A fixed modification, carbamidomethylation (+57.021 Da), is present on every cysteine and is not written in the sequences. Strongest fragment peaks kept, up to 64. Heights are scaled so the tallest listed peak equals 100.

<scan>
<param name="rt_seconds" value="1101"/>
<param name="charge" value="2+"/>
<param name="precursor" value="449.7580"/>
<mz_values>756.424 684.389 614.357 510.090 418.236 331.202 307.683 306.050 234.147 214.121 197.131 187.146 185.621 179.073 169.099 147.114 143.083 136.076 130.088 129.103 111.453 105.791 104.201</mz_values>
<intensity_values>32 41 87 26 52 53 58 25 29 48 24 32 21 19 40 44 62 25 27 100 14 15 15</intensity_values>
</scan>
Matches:
  AAAAPVSPSK, confident, 99%
Mods: none | Molecular formula: C39H67N11O13 | Calculated monoisotopic mass: 897.4920 Da | Precursor mass error: +10.5 ppm | Cleavages seen: 7 of 9 | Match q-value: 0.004
Assigned peaks: y1 = 147.11, y2 = 234.15, y3 = 331.20, y4 = 418.24, y6 = 614.36, y6++ = 307.68, b2 = 143.08, b3 = 214.12, y1-H2O = 129.10, y1-NH3 = 130.09, internal AP = 169.10, internal PV = 197.13

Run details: The proteins underwent trypsin digestion. The instrument in this experiment was Orbitrap Fusion Lumos; ions were fragmented by HCD.